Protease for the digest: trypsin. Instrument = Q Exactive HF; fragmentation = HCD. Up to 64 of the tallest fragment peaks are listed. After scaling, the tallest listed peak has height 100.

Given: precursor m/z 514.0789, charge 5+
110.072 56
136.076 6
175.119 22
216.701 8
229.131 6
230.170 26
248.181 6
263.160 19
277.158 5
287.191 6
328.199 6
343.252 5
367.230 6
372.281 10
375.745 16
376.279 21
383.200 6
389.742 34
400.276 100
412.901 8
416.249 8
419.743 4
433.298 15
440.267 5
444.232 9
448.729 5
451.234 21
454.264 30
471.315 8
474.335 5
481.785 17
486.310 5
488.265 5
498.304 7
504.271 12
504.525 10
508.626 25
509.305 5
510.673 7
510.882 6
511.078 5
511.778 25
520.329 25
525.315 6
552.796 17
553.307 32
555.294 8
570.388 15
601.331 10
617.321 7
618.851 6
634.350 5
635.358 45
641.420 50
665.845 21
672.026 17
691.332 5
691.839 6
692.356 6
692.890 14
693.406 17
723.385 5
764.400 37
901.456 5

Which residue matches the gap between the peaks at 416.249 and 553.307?
The difference is 137.058, which corresponds to histidine (H), residue mass 137.059.

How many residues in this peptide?
15 residues in total.

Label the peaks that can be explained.
175.119: y1 +R
552.796: y7++
617.321: y8++ +E
665.845: y9++ +P
444.232: y9+++
601.331: y11+++ +K(+229.16)N
672.026: y13+++ +PD
416.249: b1 +(+229.16)-W
553.307: b2 +H
277.158: b2++
383.200: b4++ +PD
618.851: b6++ +K(+229.16)N
412.901: b6+++
488.265: b8+++ +PE
723.385: b8-NH3++
525.315: a2
510.673: parent-NH3^5
110.072: imm(H)
230.170: whole tag

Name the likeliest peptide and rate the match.
  (+229.16)-WHPDK(+229.16)NPENK(+229.16)EEAER - very high
Further peaks fit a co-eluting peptide: (+229.16)-IQVAHEDSGK(+229.16) (3+, m/z 514.63): y1 376.279, y2 433.298, b2 471.315, y3 520.329, y4 635.358, b4 641.420, y5 764.400, y6 901.456